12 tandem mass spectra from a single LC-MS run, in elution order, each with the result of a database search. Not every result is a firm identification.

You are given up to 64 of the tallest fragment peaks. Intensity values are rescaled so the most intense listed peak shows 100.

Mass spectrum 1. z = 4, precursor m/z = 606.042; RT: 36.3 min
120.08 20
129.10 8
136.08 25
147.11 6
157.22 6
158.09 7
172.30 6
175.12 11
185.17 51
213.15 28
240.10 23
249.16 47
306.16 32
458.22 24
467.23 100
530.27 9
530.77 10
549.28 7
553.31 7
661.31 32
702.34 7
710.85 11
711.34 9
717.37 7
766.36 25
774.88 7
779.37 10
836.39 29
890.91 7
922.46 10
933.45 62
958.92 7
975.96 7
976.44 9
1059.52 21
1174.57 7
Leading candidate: IVEQGDTEQVFDHPREEYTK picked at isotope +1 (fairly confident)
Calculated monoisotopic mass: 2419.1292 Da; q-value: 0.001
Peak assignments:
185.17 → a(2)
661.31 → y(10)++
136.08 → imm(Y)
766.36 → y(12)-NH3++
1059.52 → y(8)
120.08 → imm(F)
710.85 → y(11)++
922.46 → y(7)
530.77 → y(8)++ isotope
530.27 → y(8)++
129.10 → y(1)-H2O
774.88 → y(12)++
975.96 → y(16)++
1174.57 → y(9)
702.34 → y(11)-NH3++
147.11 → y(1)

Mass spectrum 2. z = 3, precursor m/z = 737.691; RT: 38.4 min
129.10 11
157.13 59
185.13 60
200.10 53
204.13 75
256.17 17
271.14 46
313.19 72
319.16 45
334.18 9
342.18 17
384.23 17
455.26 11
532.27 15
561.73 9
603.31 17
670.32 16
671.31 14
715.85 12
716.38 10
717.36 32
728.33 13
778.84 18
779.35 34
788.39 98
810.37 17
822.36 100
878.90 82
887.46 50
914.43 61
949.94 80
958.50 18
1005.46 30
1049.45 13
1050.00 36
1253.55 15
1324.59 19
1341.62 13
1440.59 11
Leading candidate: IAQAALSTDGSSEAVANANVDGK, carrying a sodium ion in place of a proton (+21.982 Da) at an undetermined site (fairly confident)
Peak assignments:
822.36 → y(17)++
788.39 → y(8)
878.90 → y(18)++
949.94 → y(20)++
204.13 → y(2)
313.19 → b(3)
914.43 → y(19)++
185.13 → b(2)
157.13 → a(2)
200.10 → int. AQ
887.46 → y(9)
271.14 → int. AQA
319.16 → y(3)
717.36 → y(7)
1005.46 → y(21)-NH3++
1324.59 → b(14)
958.50 → y(10)
778.84 → y(16)++
384.23 → b(4)
603.31 → y(6)
342.18 → int. AQAA
256.17 → int. AAL
532.27 → y(5)
1253.55 → b(13)
728.33 → y(15)++
455.26 → b(5)
129.10 → y(1)-H2O

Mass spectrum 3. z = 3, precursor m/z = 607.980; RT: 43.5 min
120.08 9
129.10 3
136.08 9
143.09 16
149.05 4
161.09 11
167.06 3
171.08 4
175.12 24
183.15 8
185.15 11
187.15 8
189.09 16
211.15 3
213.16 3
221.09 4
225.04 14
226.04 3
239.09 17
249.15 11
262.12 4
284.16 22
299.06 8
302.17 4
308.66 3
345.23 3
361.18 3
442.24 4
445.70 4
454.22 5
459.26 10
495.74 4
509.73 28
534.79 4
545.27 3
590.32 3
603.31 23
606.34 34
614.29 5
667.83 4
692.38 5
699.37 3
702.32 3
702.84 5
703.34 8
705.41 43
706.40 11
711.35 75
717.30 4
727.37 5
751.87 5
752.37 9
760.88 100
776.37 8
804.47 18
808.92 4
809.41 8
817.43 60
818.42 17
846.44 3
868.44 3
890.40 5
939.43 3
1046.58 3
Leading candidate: STIVSEHNQVVFNVAR plus a sodium ion in place of a proton (+21.982 Da), site not determined (fairly confident)
Peak assignments:
760.88 → y(13)++
711.35 → y(12)++
817.43 → y(14)++
705.41 → y(6)
606.34 → y(5)
509.73 → b(9)++
175.12 → y(1)
284.16 → b(3)-H2O
804.47 → y(7)
189.09 → b(2)
161.09 → a(2)
459.26 → y(4)
752.37 → y(13)-NH3++
120.08 → imm(F)
776.37 → b(7)
703.34 → y(12)-NH3++ isotope
702.84 → y(12)-NH3++
890.40 → b(8)
751.87 → y(13)-H2O++
442.24 → y(4)-NH3
171.08 → b(2)-H2O
302.17 → b(3)
667.83 → y(11)++
262.12 → int. FN
445.70 → b(8)++
808.92 → y(14)-NH3++
1046.58 → y(9)
345.23 → y(3)
213.16 → int. IV

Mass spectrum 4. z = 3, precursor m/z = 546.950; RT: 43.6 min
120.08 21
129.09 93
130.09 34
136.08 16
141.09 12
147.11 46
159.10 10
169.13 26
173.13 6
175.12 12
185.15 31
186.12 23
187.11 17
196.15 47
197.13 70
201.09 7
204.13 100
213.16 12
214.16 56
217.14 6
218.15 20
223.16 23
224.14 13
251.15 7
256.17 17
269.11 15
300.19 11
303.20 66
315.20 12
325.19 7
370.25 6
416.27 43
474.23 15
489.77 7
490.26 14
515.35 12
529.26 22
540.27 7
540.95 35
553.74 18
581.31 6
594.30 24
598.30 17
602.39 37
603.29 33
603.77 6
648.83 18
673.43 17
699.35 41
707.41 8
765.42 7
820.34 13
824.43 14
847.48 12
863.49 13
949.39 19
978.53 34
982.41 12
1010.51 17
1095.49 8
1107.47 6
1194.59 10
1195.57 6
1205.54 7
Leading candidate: QITTNAGEEASVIVGK plus a sodium ion in place of a proton (+21.982 Da), site not determined (fairly confident)
Peak assignments:
204.13 → y(2)
303.20 → y(3)
214.16 → a(2)
147.11 → y(1)
699.35 → y(14)++
602.39 → y(6)
540.95 → p-H2O+++
130.09 → y(1)-NH3
186.12 → y(2)-H2O
949.39 → b(9)-NH3
648.83 → y(13)++
598.30 → y(12)++
673.43 → y(7)
187.11 → y(2)-NH3
1010.51 → y(10)
224.14 → b(2)-H2O
213.16 → int. VI
515.35 → y(5)
315.20 → a(3)
300.19 → int. SVI
325.19 → b(3)-H2O
1205.54 → b(12)-H2O
540.27 → b(5)-H2O
1107.47 → b(11)-NH3

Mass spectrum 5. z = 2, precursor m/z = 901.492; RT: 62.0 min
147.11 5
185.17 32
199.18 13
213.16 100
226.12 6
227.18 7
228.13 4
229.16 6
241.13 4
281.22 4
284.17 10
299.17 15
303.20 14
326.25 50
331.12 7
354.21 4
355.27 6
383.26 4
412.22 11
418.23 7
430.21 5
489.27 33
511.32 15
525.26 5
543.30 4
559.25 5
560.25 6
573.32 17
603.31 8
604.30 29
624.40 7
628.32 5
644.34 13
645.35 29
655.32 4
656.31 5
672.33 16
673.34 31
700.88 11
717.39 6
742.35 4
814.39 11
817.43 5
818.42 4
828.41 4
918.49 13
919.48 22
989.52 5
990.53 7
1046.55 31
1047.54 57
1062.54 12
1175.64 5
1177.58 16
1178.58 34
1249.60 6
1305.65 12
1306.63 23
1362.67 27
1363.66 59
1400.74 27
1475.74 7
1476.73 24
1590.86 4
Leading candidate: LVILGGAMGATTLN(deam)ADGVK (confident)
Calculated monoisotopic mass: 1800.9655 Da; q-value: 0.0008
Peak assignments:
213.16 → b(2)
1363.66 → y(15)
1047.54 → y(11)
326.25 → b(3)
1178.58 → y(12)
489.27 → y(5)
185.17 → a(2)
604.30 → y(6)
1476.73 → y(16)
1306.63 → y(14)
919.48 → y(9)
299.17 → int. LGGA
303.20 → y(3)
199.18 → int. IL-CO
227.18 → int. IL
624.40 → b(7)
990.53 → y(10)
418.23 → y(4)
1249.60 → y(13)
229.16 → y(2)-NH3
717.39 → y(7)
147.11 → y(1)
383.26 → int. VILG
228.13 → int. LGG
818.42 → y(8)

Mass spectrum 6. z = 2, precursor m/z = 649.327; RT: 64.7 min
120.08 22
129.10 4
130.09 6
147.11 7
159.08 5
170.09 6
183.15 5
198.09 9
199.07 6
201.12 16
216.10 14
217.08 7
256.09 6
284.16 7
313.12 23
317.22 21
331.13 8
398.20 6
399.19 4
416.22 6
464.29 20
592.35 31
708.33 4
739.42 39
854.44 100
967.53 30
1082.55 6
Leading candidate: GGTDLN(deam)FGAFGLK (confident)
Calculated monoisotopic mass: 1296.6350 Da; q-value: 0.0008
Peak assignments:
854.44 → y(8)
739.42 → y(7)
592.35 → y(6)
967.53 → y(9)
313.12 → b(4)-H2O
120.08 → imm(F)
317.22 → y(3)
464.29 → y(4)
216.10 → b(3)
198.09 → b(3)-H2O
331.13 → b(4)
147.11 → y(1)
217.08 → int. TD
199.07 → int. TD-H2O
1082.55 → y(10)
130.09 → y(1)-NH3
159.08 → int. GT
129.10 → y(1)-H2O

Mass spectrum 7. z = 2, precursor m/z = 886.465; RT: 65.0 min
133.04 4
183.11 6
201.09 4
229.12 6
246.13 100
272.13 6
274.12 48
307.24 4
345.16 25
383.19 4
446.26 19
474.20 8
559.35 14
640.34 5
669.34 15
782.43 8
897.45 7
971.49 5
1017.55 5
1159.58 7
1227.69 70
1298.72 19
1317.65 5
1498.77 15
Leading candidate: C(cam)IAEAPLTDELIN(deam)ALK (fairly confident)
Calculated monoisotopic mass: 1770.9074 Da; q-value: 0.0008
Peak assignments:
246.13 → a(2)
1227.69 → y(11)
274.12 → b(2)
345.16 → b(3)
1298.72 → y(12)
446.26 → y(4)
669.34 → int. PLTDEL
559.35 → y(5)
474.20 → b(4)
229.12 → int. IN(deam)
272.13 → int. AEA
1017.55 → y(9)
201.09 → int. AE
133.04 → a(1)

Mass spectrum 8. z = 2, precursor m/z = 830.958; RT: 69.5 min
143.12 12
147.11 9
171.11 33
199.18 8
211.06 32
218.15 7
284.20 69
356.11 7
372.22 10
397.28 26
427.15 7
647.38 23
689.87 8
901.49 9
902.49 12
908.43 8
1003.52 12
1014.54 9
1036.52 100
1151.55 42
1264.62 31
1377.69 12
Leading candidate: AVILIDPFLNGNPGAK and a sodium ion in place of a proton (+21.982 Da), position not fixed by the fragments (fairly confident)
Peak assignments:
284.20 → b(3)
1151.55 → y(11)
171.11 → b(2)
1264.62 → y(12)
397.28 → b(4)
647.38 → b(6)
143.12 → a(2)
372.22 → y(4)
147.11 → y(1)
1014.54 → y(10)
218.15 → y(2)

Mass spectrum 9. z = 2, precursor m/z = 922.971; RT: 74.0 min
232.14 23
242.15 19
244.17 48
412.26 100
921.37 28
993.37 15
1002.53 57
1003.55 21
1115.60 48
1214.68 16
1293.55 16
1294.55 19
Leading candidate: EGLDSEVLSAFGIDPAPK (fairly confident)
Calculated monoisotopic mass: 1843.9204 Da; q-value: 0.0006
Peak assignments:
412.26 → y(4)
1002.53 → y(10)
244.17 → y(2)
1115.60 → y(11)
1214.68 → y(12)

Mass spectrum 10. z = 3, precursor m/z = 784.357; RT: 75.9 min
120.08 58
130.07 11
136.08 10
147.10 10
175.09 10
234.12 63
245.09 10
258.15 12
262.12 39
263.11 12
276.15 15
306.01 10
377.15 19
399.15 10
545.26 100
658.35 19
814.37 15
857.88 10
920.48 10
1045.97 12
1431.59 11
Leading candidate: NFDFLSPWEGTDYVLPGDEK with a sodium ion in place of a proton (+21.982 Da) (unlocalised) (tentative)
Peak assignments:
545.26 → y(5)
234.12 → a(2)
120.08 → imm(F)
262.12 → b(2)
658.35 → y(6)
377.15 → b(3)
814.37 → y(14)++
276.15 → y(2)
263.11 → int. FD
258.15 → y(2)-H2O
1431.59 → b(12)
130.07 → y(2)-NH3++
920.48 → y(8)
857.88 → y(15)++
399.15 → int. PGDE
245.09 → b(2)-NH3
136.08 → imm(Y)

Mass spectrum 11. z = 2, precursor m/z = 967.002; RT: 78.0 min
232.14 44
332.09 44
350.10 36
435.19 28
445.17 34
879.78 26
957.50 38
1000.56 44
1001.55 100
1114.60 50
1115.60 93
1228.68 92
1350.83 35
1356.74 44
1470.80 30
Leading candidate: DM(ox)SLLEINPLIVMTN(deam)GR (tentative); else DM(ox)SLLEINPLIVMTNGR picked at isotope +1 (doubtful)
A deamidated peptide is hard to tell from a heavier isotope of the unmodified one.
Peak assignments, assuming the first:
1001.55 → y(9)
1115.60 → y(10)
1228.68 → y(11)
232.14 → y(2)
332.09 → b(3)-H2O
350.10 → b(3)
445.17 → b(4)-H2O
1470.80 → y(13)

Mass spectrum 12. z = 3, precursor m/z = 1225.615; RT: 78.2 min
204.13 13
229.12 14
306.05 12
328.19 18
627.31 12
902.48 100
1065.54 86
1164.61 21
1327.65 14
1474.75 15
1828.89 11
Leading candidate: DLVVSM(ox)LNQATGLQC(cam)PTPEGAFYVYPSC(cam)AGLIGK picked at isotope +2 (leaning); else DLVVSM(ox)LN(deam)QATGLQC(cam)PTPEGAFYVYPSC(cam)AGLIGK picked at isotope +1 (doubtful)
A deamidated peptide is hard to tell from a heavier isotope of the unmodified one.
Peak assignments, assuming the first:
902.48 → y(9)
1065.54 → y(10)
1164.61 → y(11)
328.19 → b(3)
1474.75 → y(13)
229.12 → b(2)
204.13 → y(2)
1828.89 → y(17)

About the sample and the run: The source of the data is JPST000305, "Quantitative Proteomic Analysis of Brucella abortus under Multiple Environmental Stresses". The sample was taken from Brucella abortus. Sample details: strain: 104-M; material: cells. Protease used: trypsin. Spectra were acquired on Q Exactive.